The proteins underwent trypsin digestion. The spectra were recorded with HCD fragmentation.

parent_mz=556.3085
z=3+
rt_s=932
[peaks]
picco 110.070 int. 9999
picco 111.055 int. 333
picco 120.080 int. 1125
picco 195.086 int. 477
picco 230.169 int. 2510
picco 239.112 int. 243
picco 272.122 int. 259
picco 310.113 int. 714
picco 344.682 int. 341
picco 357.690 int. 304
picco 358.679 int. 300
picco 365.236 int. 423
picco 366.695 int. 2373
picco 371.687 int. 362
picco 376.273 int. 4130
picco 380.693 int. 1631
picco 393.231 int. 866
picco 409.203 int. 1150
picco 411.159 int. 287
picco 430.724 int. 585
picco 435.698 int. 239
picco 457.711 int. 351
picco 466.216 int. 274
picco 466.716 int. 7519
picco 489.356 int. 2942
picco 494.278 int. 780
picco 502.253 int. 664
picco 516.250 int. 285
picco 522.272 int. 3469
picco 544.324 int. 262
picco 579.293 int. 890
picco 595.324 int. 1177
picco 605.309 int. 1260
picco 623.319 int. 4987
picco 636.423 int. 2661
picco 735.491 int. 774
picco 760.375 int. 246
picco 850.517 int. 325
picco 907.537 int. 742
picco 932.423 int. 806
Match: (+229.16)-YETHGDVFIK(+229.16)
Posterior probability: 99%
Molecular formula: C72[13C]8H121N15[15N]2O21
Mass error: -5.7 ppm
Explained intensity: 89%
Assigned peaks:
Imm-H: 110.07
b6 2+: 466.72
b3: 623.32
y1: 376.27
b2: 522.27
y2: 489.36
y3: 636.42
intact tag: 230.17
b4 2+: 380.69
b3-H2O: 605.31
a3: 595.32
b5 2+: 409.20
Imm-F: 120.08
b1: 393.23
b6: 932.42
a2: 494.28
y4: 735.49
y6: 907.54
int HGD: 310.11
int HG: 195.09
a1: 365.24
b4-H2O 2+: 371.69
b6-H2O 2+: 457.71
y5: 850.52
int THGD: 411.16
b7 2+: 516.25
int GDV: 272.12
b4: 760.38
int TH: 239.11